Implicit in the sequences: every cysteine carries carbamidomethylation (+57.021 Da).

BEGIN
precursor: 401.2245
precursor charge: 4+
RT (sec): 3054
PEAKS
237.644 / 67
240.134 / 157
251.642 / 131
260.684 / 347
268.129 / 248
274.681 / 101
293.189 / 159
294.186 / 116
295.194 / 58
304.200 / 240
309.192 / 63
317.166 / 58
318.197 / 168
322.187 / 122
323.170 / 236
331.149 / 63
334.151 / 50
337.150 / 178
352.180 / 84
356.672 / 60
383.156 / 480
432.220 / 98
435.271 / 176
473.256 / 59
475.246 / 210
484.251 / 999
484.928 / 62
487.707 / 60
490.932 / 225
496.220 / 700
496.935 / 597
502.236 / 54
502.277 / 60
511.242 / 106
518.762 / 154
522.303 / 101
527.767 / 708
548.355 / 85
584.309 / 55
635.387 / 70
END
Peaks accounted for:
484.25: y8(2+)
527.77: y9(2+)
496.94: y13(3+)
323.17: y8(3+)
475.25: y8-18(2+)
435.27: b4
318.20: b6(2+)
518.76: y9-18(2+)
322.19: b3
274.68: b5(2+)
432.22: y3
548.36: b5
352.18: y9(3+)
635.39: b6
309.19: b6-18(2+)
473.26: y12(3+)
584.31: y10(2+)
Peptide call: LAHILSPTHTVQER
Certainty: high
PTMs: none
Formula: C70H116N22O21
Precursor error: +0.2 ppm
Intensity explained: 51%
Cleavages seen: 7 of 13
Source protein: Lysosomal-trafficking regulator (Lyst, P97412)
Position in protein: 2735-2748
Taxon: Mus musculus
Measured neutral mass: 1600.869 Da
Specificity: one end was not made by the enzyme

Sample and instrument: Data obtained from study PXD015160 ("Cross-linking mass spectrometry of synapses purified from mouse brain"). Source species: Mus musculus. Experimental condition: material: hippocampal synaptosomes; treatment: DSSO cross-linking. enzyme=trypsin. Instrument: LTQ Orbitrap, CID.